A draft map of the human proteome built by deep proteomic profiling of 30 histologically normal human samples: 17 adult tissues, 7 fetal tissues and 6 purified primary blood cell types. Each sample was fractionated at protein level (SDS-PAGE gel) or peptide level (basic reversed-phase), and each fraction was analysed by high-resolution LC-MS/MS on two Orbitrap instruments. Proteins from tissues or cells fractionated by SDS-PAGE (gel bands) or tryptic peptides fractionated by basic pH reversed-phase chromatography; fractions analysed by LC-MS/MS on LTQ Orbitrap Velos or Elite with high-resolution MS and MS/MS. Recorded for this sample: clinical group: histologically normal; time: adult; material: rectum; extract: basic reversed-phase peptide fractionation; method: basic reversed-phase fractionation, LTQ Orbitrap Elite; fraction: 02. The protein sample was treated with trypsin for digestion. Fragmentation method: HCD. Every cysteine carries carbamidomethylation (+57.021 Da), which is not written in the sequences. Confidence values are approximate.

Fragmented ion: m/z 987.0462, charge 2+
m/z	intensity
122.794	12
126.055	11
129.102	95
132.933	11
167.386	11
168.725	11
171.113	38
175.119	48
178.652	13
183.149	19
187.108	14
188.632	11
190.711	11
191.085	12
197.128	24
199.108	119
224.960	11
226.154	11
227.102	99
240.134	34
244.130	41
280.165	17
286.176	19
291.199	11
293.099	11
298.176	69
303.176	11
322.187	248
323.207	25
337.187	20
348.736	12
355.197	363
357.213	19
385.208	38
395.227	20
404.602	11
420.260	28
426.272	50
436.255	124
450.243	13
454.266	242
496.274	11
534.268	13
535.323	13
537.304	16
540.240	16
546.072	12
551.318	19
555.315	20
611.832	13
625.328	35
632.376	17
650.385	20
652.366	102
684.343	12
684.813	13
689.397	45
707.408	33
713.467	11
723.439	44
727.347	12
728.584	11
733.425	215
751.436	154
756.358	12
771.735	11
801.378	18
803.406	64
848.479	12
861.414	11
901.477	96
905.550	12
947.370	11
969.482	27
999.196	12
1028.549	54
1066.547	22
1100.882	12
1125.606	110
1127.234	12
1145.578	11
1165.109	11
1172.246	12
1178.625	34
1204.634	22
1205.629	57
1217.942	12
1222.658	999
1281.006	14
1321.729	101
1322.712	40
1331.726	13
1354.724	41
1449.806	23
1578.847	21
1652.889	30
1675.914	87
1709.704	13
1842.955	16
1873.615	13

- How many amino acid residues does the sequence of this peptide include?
  Number of residues: 18.

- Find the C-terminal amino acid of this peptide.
  Arginine, i.e. R.

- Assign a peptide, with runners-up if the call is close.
  1. TPVPEKVPPPKPATPDFR (confidence 99%)

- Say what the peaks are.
  175.119 y1 +R; 322.187 y2 +F; 534.268 y4 +PD; 803.406 y7 +PAT; 1028.549 y9 +PK; 1125.606 y10 +P; 1222.658 y11 +P; 611.832 y11²⁺; 1321.729 y12 +V; 1675.914 y15 +PEK; 199.108 b2 +TP; 298.176 b3 +V; 395.227 b4 +P; 652.366 b6 +EK; 751.436 b7 +V; 1205.629 y11-NH3; 280.165 b3-H2O; 733.425 b7-H2O; 171.113 a2; 723.439 a7; 197.128 int(PV); 226.154 int(PK); 227.102 int(PE); 323.207 int(PPK); 337.187 int(PEK-H2O); 355.197 int(PEK); 357.213 int(EKV); 420.260 int(PPPK); 454.266 int(VPEK); 551.318 int(PVPEK); 650.385 int(PVPEKV)

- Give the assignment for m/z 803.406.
  m/z 803.406 is labelled y7, which refers to the last 7 residues (PATPDFR), charge 1+.

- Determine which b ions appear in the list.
  b2, b3, b4, b6 and b7.